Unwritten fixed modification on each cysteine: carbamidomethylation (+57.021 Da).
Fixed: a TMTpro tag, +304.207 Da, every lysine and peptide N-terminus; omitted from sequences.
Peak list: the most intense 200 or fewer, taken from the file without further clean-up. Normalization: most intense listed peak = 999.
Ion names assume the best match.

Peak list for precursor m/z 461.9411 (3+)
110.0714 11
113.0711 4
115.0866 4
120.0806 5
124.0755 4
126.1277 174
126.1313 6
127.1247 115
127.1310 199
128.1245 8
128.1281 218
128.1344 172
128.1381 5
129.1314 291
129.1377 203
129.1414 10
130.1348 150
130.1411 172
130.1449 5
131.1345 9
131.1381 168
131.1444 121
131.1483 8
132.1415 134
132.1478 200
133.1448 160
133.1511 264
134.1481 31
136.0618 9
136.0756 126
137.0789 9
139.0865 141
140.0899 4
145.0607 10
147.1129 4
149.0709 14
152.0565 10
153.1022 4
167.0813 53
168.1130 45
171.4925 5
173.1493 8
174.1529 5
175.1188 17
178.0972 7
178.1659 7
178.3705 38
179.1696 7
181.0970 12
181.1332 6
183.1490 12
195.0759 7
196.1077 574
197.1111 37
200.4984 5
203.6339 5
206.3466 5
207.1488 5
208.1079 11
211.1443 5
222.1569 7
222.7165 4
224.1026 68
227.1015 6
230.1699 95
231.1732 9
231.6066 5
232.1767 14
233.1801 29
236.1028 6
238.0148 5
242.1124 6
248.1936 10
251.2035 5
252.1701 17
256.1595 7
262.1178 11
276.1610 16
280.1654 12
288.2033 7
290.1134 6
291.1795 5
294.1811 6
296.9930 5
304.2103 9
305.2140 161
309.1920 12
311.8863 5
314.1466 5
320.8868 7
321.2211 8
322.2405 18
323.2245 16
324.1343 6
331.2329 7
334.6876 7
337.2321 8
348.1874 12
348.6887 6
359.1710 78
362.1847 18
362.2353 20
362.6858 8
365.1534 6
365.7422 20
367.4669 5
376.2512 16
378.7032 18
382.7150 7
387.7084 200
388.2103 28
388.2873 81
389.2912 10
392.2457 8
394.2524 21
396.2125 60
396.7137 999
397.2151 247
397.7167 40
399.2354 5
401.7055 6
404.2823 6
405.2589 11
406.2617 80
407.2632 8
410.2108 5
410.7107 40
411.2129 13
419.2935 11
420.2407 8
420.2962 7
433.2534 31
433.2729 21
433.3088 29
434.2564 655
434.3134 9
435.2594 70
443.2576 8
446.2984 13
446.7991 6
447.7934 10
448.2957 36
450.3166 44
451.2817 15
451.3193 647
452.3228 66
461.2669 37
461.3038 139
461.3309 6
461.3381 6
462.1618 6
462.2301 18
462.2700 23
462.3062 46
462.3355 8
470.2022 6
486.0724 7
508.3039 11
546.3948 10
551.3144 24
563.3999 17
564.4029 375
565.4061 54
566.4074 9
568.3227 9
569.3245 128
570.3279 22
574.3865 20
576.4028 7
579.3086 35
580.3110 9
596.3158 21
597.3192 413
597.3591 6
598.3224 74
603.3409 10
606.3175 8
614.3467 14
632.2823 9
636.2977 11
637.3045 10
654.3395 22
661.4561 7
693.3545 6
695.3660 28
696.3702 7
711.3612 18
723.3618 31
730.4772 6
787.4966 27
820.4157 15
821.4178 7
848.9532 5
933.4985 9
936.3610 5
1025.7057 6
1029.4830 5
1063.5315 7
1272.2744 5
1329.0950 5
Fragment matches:
mz,ion
126.1277,reporter
126.1313,reporter
127.1247,reporter
127.1310,reporter
128.1245,reporter
128.1281,reporter
128.1344,reporter
128.1381,reporter
129.1314,reporter
129.1377,reporter
129.1414,reporter
130.1348,reporter
130.1411,reporter
130.1449,reporter
131.1345,reporter
131.1381,reporter
131.1444,reporter
131.1483,reporter
132.1415,reporter
132.1478,reporter
133.1448,reporter
133.1511,reporter
134.1481,reporter
136.0756,imm. Y
137.0789,imm. Y 13C
139.0865,internal-S[Dehydrated]P-CO
140.0899,internal-S[Dehydrated]P-CO 13C
149.0709,internal-S[Dehydrated]P-H2O
167.0813,internal-S[Dehydrated]P
183.1490,internal-PL-CO
211.1443,internal-PL
224.1026,internal-GS[Dehydrated]P
280.1654,internal-S[Dehydrated]PL
290.1134,internal-YGS[Dehydrated]
305.2140,tag ion
331.2329,y3++
365.7422,y4++
394.2524,y5++
406.2617,a1
407.2632,a1 13C
433.3088,y1-H2O
434.2564,b1
434.3134,y1-H2O 13C
435.2594,b1 13C
451.3193,y1
452.3228,y1 13C
546.3948,y2-H2O
564.4029,y2
565.4061,y2 13C
566.4074,y2 13C2
569.3245,a2
570.3279,a2 13C
579.3086,b2-H2O
580.3110,b2-H2O 13C
597.3192,b2
598.3224,b2 13C
654.3395,b3
661.4561,y3
695.3660,a4
696.3702,a4 13C
723.3618,b4
730.4772,y4
787.4966,y5
820.4157,b5
821.4178,b5 13C
933.4985,b6
Possible peptides:
  EYGS[Dehydrated]PLK, probability 0.90
Calculated mass: 1382.8055 Da | Precursor error: -2.9 ppm | Share of listed intensity explained: 62% | Bond coverage: 6 of 6 | Source protein: Cyclin-dependent kinase 11B (Cdk11b, P24788) | Location: 575-581 | Precursor neutral mass: 1382.801 Da | Order not shown by the fragments: none

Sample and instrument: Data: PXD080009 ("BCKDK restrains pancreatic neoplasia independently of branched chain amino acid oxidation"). The origin of the sample is Mus musculus. Sample conditions: material: pancreas tissue; extract: phosphopeptide enrichment (Fe-NTA). The proteins were cleaved with trypsin. Fragmentation: HCD; instrument: Orbitrap Fusion Lumos.